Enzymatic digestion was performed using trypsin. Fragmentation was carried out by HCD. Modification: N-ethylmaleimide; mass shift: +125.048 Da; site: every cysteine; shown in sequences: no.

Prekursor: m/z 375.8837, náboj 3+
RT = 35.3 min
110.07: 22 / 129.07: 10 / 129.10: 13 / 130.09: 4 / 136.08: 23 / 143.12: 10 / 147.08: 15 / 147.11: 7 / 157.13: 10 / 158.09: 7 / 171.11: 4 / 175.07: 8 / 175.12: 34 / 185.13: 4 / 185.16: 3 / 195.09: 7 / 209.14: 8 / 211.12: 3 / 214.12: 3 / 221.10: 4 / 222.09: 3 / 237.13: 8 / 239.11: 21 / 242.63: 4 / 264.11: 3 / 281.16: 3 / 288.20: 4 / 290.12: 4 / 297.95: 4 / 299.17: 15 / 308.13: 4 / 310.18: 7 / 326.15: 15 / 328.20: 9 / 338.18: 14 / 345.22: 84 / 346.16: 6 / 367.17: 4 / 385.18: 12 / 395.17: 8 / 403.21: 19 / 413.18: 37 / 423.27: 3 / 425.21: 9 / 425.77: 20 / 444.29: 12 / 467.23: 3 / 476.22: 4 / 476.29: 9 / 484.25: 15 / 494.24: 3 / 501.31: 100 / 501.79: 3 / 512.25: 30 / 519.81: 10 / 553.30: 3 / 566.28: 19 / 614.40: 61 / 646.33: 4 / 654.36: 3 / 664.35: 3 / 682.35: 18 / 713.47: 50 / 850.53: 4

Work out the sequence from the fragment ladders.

Precursor m/z 375.8837 at 3+ works out to 1124.629 Da neutral mass.

y ions: C-terminus first, starting mass water plus a proton (19.018):
y1 175.12: +156.10 = R
y2 288.20: +113.08 = L/I
y3 345.22: +57.02 = G
y4 444.29: +99.07 = V
y5 501.31: +57.02 = G
y6 614.40: +113.09 = L/I
y7 713.47: +99.07 = V
y8 850.53: +137.06 = H
From: last y ion; to: whole peptide (MH+); difference: 275.11 = possibly M(+15.99) + Q

b series read N-terminus first; origin at a proton (1.007):
b2 175.07: +174.06 = maybe S + S
b4 413.18: +238.11 = possibly H + T
b5 512.25: +99.07 = V
b7 682.35: +170.10 = possibly A + V, or G + L/I

Given the precursor mass, the b ion at 175.07 and the y ion at 850.53 break bonds that are 101.04 apart: T

The steps fix [gap 174.06]THVLGVGLR, where a mass stands for residues that they leave open. Mass does not tell L from I, so L stands for either.

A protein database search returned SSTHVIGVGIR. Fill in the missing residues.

174.06 Da is SS, whose residues add up to 174.064.
Peptide mass: 1124.630 Da (calculated).

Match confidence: 0.99
Annotation: 110.07: imm. H; 143.12: int IG-28; 147.08: a2; 158.09: y1-17; 171.11: int IG; 175.07: b2; 175.12: y1; 209.14: int HV-28; 211.12: int TH-28; 214.12: int GVG; 221.10: int TH-18; 237.13: int HV; 239.11: int TH; 288.20: y2; 308.13: int STH-18; 326.15: int STH; 328.20: y3-17; 338.18: int THV; 345.22: y3; 385.18: a4; 395.17: b4-18; 413.18: b4; 425.21: int STHV; 425.77: y8(2+); 444.29: y4; 476.29: y9(2+); 484.25: a5; 494.24: b5-18; 501.31: y5; 512.25: b5; 519.81: y10(2+); 614.40: y6; 654.36: a7; 664.35: b7-18; 682.35: b7; 713.47: y7; 850.53: y8